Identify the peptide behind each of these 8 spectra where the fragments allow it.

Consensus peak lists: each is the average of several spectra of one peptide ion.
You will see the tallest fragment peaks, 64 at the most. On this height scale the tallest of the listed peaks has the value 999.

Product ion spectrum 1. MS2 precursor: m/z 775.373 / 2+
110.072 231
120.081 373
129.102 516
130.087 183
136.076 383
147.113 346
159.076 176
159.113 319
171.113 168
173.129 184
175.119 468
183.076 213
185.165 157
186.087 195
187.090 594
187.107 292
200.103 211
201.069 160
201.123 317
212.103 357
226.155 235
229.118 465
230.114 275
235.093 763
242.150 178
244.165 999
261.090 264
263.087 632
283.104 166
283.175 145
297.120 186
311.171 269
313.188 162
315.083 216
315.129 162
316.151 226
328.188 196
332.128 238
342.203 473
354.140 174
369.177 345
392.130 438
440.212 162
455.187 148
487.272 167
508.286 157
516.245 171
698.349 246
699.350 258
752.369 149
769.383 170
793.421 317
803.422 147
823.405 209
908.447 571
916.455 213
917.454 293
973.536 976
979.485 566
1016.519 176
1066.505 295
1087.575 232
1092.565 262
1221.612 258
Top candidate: MMEANPGVDTFLPK [90%]
Fragment assignments:
110.072 231 ?
120.081 373 Imm-F
129.102 516 y1-H2O+
130.087 183 y1-NH3+
136.076 383 ?
147.113 346 y1+
159.076 176 ?
159.113 319 ?
171.113 168 ?
173.129 184 ?
175.119 468 ?
183.076 213 ?
185.165 157 ?
186.087 195 ?
187.090 594 ?
187.107 292 ?
200.103 211 ?
201.069 160 ?
201.123 317 ?
212.103 357 ?
226.155 235 y2-H2O+
229.118 465 ?
230.114 275 ?
235.093 763 a2+
242.150 178 ?
244.165 999 y2+
261.090 264 ?
263.087 632 b2+
283.104 166 ?
283.175 145 ?
297.120 186 internal EAN-H2O
311.171 269 ?
313.188 162 ?
315.083 216 ?
315.129 162 internal EAN
316.151 226 internal VDT
328.188 196 ?
332.128 238 internal MEA
342.203 473 ?
354.140 174 ?
369.177 345 internal PGVD
392.130 438 b3+
440.212 162 ?
455.187 148 ?
487.272 167 y9++
508.286 157 ?
516.245 171 ?
698.349 246 ?
699.350 258 ?
752.369 149 ?
769.383 170 ?
793.421 317 ?
803.422 147 ?
823.405 209 ?
908.447 571 ?
916.455 213 ?
917.454 293 ?
973.536 976 y9+
979.485 566 ?
1016.519 176 ?
1066.505 295 ?
1087.575 232 y10+
1092.565 262 ?
1221.612 258 ?

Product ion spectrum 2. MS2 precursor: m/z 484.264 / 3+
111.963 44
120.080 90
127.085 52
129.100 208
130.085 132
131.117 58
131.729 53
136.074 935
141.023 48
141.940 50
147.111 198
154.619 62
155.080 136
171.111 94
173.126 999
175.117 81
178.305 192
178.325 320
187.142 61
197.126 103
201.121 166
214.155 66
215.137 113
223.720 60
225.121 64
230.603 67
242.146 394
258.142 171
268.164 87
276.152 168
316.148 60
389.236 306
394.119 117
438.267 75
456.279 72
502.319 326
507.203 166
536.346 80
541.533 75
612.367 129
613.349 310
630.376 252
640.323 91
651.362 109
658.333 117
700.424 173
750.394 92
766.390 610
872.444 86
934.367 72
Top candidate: LQLTDSYQLLEK [99%]
Fragment assignments:
111.963 44 ?
120.080 90 ?
127.085 52 ?
129.100 208 y1-H2O+
130.085 132 y1-NH3+
131.117 58 ?
131.729 53 ?
136.074 935 Imm-Y
141.023 48 ?
141.940 50 ?
147.111 198 y1+
154.619 62 ?
155.080 136 ?
171.111 94 ?
173.126 999 ?
175.117 81 ?
178.305 192 ?
178.325 320 ?
187.142 61 internal LT-CO
197.126 103 internal LT-H2O
201.121 166 ?
214.155 66 a2+
215.137 113 internal LT
223.720 60 ?
225.121 64 b2-NH3+
230.603 67 ?
242.146 394 b2+
258.142 171 y2-H2O+
268.164 87 ?
276.152 168 y2+
316.148 60 ?
389.236 306 y3+
394.119 117 ?
438.267 75 b4-H2O+
456.279 72 b4+
502.319 326 y4+
507.203 166 ?
536.346 80 ?
541.533 75 ?
612.367 129 y5-H2O+
613.349 310 y5-NH3+
630.376 252 y5+
640.323 91 b6-H2O+
651.362 109 ?
658.333 117 b6+
700.424 173 ?
750.394 92 ?
766.390 610 ?
872.444 86 ?
934.367 72 ?

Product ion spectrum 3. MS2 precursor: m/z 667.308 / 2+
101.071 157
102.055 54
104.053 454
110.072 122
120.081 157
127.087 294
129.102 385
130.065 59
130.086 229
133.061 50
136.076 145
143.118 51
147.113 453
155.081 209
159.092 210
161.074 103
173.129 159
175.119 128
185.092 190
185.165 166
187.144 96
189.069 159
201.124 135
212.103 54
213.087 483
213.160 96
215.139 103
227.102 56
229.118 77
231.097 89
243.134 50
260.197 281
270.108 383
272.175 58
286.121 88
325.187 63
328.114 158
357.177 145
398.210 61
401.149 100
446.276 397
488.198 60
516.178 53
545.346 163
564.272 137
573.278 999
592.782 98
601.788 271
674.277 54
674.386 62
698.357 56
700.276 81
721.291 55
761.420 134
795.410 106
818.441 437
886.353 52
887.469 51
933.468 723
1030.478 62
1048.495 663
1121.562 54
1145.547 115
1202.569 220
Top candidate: MGPDN[Deamidated]GSEVWLK [99%]
Fragment assignments:
101.071 157 ?
102.055 54 Imm-E
104.053 454 Imm-M
110.072 122 ?
120.081 157 ?
127.087 294 internal GP-CO
129.102 385 y1-H2O+
130.065 59 ?
130.086 229 y1-NH3+
133.061 50 ?
136.076 145 ?
143.118 51 ?
147.113 453 y1+
155.081 209 internal GP
159.092 210 Imm-W
161.074 103 a2+
173.129 159 ?
175.119 128 ?
185.092 190 internal PD-CO
185.165 166 ?
187.144 96 ?
189.069 159 b2+
201.124 135 internal EV-CO
212.103 54 ?
213.087 483 internal PD
213.160 96 ?
215.139 103 ?
227.102 56 ?
229.118 77 internal EV
231.097 89 ?
243.134 50 ?
260.197 281 y2+
270.108 383 internal GPD
272.175 58 ?
286.121 88 b3+
325.187 63 ?
328.114 158 internal PDN[Deamidated]
357.177 145 ?
398.210 61 ?
401.149 100 b4+
446.276 397 y3+
488.198 60 ?
516.178 53 b5+
545.346 163 y4+
564.272 137 y10-H2O++
573.278 999 y10++
592.782 98 y11-H2O++
601.788 271 y11++
674.277 54 ?
674.386 62 y5+
698.357 56 ?
700.276 81 ?
721.291 55 ?
761.420 134 y6+
795.410 106 ?
818.441 437 y7+
886.353 52 ?
887.469 51 ?
933.468 723 y8+
1030.478 62 y9-H2O+
1048.495 663 y9+
1121.562 54 ?
1145.547 115 y10+
1202.569 220 y11+

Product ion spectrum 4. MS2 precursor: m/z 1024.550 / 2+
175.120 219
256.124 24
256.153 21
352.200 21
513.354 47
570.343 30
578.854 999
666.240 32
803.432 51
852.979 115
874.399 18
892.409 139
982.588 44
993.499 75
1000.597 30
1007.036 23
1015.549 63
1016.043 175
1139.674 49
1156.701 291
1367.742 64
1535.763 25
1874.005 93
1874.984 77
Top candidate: LLSENGYDPVYGARPLKR [60%]
Fragment assignments:
175.120 219 y1+
256.124 24 ?
256.153 21 ?
352.200 21 ?
513.354 47 y4+
570.343 30 y10-NH3++
578.854 999 y10++
666.240 32 ?
803.432 51 y14++
852.979 115 ?
874.399 18 b8-H2O+
892.409 139 b8+
982.588 44 ?
993.499 75 ?
1000.597 30 ?
1007.036 23 ?
1015.549 63 prec-H2O++
1016.043 175 prec-NH3++
1139.674 49 y10-NH3+
1156.701 291 y10+
1367.742 64 ?
1535.763 25 b14+
1874.005 93 b17+
1874.984 77 b17+ M+1

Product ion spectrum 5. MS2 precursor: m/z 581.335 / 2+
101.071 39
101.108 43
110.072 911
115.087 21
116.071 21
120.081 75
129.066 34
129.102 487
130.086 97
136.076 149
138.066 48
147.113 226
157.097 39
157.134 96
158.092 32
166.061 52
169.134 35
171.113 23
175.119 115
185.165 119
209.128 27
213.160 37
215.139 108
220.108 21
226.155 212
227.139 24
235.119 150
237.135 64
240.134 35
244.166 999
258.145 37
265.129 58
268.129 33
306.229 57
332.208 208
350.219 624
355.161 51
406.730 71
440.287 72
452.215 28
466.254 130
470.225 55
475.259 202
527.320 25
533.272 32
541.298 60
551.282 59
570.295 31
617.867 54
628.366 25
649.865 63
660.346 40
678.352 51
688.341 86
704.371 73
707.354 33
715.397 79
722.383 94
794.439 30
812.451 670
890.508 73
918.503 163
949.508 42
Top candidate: LVHPSTSPVPK [99%]
Fragment assignments:
101.071 39 ?
101.108 43 Imm-K
110.072 911 Imm-H
115.087 21 ?
116.071 21 ?
120.081 75 ?
129.066 34 ?
129.102 487 y1-H2O+
130.086 97 y1-NH3+
136.076 149 ?
138.066 48 ?
147.113 226 y1+
157.097 39 ?
157.134 96 ?
158.092 32 ?
166.061 52 ?
169.134 35 ?
171.113 23 ?
175.119 115 ?
185.165 119 a2+
209.128 27 ?
213.160 37 b2+
215.139 108 ?
220.108 21 ?
226.155 212 y2-H2O+
227.139 24 y2-NH3+
235.119 150 internal HP
237.135 64 internal VH
240.134 35 ?
244.166 999 y2+
258.145 37 ?
265.129 58 ?
268.129 33 ?
306.229 57 ?
332.208 208 b3-H2O+
350.219 624 b3+
355.161 51 ?
406.730 71 y8++
440.287 72 y4+
452.215 28 ?
466.254 130 y9-H2O++
470.225 55 internal PSTSP
475.259 202 y9++
527.320 25 y5+
533.272 32 ?
541.298 60 ?
551.282 59 ?
570.295 31 ?
617.867 54 ?
628.366 25 y6+
649.865 63 ?
660.346 40 ?
678.352 51 ?
688.341 86 ?
704.371 73 b7-H2O+
707.354 33 ?
715.397 79 y7+
722.383 94 b7+
794.439 30 y8-H2O+
812.451 670 y8+
890.508 73 a9+
918.503 163 b9+
949.508 42 y9+

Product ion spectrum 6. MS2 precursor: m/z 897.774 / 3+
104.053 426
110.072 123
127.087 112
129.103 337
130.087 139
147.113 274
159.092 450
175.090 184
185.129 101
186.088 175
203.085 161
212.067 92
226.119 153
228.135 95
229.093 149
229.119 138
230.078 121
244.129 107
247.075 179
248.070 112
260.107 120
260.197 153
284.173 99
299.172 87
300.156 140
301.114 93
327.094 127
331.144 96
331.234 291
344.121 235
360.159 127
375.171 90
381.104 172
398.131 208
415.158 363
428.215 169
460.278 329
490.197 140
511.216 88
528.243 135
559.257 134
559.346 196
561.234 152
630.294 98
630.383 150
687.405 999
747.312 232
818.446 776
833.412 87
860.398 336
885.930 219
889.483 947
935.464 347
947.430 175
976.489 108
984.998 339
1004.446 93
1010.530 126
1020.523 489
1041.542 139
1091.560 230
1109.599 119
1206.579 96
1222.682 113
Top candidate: MDIIFYHPTFDTQWWIEALHK [90%]
Fragment assignments:
104.053 426 Imm-M
110.072 123 Imm-H
127.087 112 ?
129.103 337 y1-H2O+
130.087 139 y1-NH3+
147.113 274 y1+
159.092 450 Imm-W
175.090 184 ?
185.129 101 ?
186.088 175 ?
203.085 161 ?
212.067 92 ?
226.119 153 ?
228.135 95 ?
229.093 149 ?
229.119 138 ?
230.078 121 ?
244.129 107 ?
247.075 179 b2+
248.070 112 ?
260.107 120 ?
260.197 153 ?
284.173 99 y2+
299.172 87 y5++
300.156 140 ?
301.114 93 ?
327.094 127 ?
331.144 96 ?
331.234 291 ?
344.121 235 ?
360.159 127 b3+
375.171 90 ?
381.104 172 ?
398.131 208 ?
415.158 363 ?
428.215 169 ?
460.278 329 ?
490.197 140 ?
511.216 88 ?
528.243 135 ?
559.257 134 ?
559.346 196 ?
561.234 152 ?
630.294 98 ?
630.383 150 ?
687.405 999 ?
747.312 232 ?
818.446 776 ?
833.412 87 ?
860.398 336 ?
885.930 219 ?
889.483 947 ?
935.464 347 ?
947.430 175 ?
976.489 108 ?
984.998 339 ?
1004.446 93 ?
1010.530 126 ?
1020.523 489 ?
1041.542 139 ?
1091.560 230 ?
1109.599 119 ?
1206.579 96 ?
1222.682 113 ?

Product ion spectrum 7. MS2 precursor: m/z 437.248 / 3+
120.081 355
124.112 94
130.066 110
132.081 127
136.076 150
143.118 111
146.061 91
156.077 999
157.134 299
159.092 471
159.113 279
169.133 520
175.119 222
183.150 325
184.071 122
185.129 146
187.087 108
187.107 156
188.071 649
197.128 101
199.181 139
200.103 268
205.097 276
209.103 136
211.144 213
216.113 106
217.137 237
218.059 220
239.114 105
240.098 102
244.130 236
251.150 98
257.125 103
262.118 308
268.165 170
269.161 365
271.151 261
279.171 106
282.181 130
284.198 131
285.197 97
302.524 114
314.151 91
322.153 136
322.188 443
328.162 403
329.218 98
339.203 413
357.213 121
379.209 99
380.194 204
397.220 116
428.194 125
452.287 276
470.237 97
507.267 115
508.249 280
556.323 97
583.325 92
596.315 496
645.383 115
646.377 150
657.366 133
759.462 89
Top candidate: LMSVGLIAQQLH [90%]
Fragment assignments:
120.081 355 ?
124.112 94 ?
130.066 110 ?
132.081 127 ?
136.076 150 ?
143.118 111 ?
146.061 91 ?
156.077 999 y1+
157.134 299 ?
159.092 471 ?
159.113 279 ?
169.133 520 ?
175.119 222 ?
183.150 325 ?
184.071 122 ?
185.129 146 ?
187.087 108 ?
187.107 156 ?
188.071 649 ?
197.128 101 ?
199.181 139 ?
200.103 268 ?
205.097 276 ?
209.103 136 ?
211.144 213 ?
216.113 106 ?
217.137 237 a2+
218.059 220 ?
239.114 105 ?
240.098 102 ?
244.130 236 internal SVG
251.150 98 y2-H2O+
257.125 103 ?
262.118 308 ?
268.165 170 ?
269.161 365 y2+
271.151 261 ?
279.171 106 ?
282.181 130 ?
284.198 131 internal GLI
285.197 97 ?
302.524 114 ?
314.151 91 b3-H2O+
322.153 136 ?
322.188 443 ?
328.162 403 internal AQQ
329.218 98 ?
339.203 413 ?
357.213 121 internal SVGL
379.209 99 y3-H2O+
380.194 204 y3-NH3+
397.220 116 y3+
428.194 125 ?
452.287 276 ?
470.237 97 b5-H2O+
507.267 115 y4-H2O+
508.249 280 y4-NH3+
556.323 97 ?
583.325 92 b6-H2O+
596.315 496 y5+
645.383 115 ?
646.377 150 ?
657.366 133 ?
759.462 89 ?

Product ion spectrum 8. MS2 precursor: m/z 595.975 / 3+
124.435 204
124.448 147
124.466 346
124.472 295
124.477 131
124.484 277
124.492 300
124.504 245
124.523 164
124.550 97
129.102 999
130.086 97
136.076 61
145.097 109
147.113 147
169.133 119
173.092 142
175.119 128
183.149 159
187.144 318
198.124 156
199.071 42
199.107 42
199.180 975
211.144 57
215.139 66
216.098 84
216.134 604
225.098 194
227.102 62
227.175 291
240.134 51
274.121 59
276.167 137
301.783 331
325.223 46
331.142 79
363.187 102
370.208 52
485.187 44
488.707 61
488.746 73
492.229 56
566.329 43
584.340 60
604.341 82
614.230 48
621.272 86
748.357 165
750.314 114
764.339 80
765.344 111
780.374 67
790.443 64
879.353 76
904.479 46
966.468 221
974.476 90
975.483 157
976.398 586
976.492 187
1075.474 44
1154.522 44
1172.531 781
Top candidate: LLTASKPVPEEEESEK [99%]
Fragment assignments:
124.435 204 ?
124.448 147 ?
124.466 346 ?
124.472 295 ?
124.477 131 ?
124.484 277 ?
124.492 300 ?
124.504 245 ?
124.523 164 ?
124.550 97 ?
129.102 999 y1-H2O+
130.086 97 y1-NH3+
136.076 61 ?
145.097 109 ?
147.113 147 y1+
169.133 119 ?
173.092 142 y3-H2O++
175.119 128 ?
183.149 159 ?
187.144 318 ?
198.124 156 ?
199.071 42 ?
199.107 42 ?
199.180 975 a2+
211.144 57 ?
215.139 66 ?
216.098 84 ?
216.134 604 ?
225.098 194 ?
227.102 62 ?
227.175 291 b2+
240.134 51 ?
274.121 59 ?
276.167 137 ?
301.783 331 ?
325.223 46 internal KPV
331.142 79 ?
363.187 102 y3+
370.208 52 ?
485.187 44 internal PEEE
488.707 61 y8++
488.746 73 ?
492.229 56 y4+
566.329 43 ?
584.340 60 ?
604.341 82 ?
614.230 48 internal PEEEE
621.272 86 y5+
748.357 165 ?
750.314 114 y6+
764.339 80 ?
765.344 111 ?
780.374 67 y14++
790.443 64 ?
879.353 76 y7+
904.479 46 ?
966.468 221 ?
974.476 90 ?
975.483 157 ?
976.398 586 ?
976.492 187 ?
1075.474 44 y9+
1154.522 44 y10-H2O+
1172.531 781 y10+

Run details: Derived from Escherichia coli. Method used for fragmentation: HCD.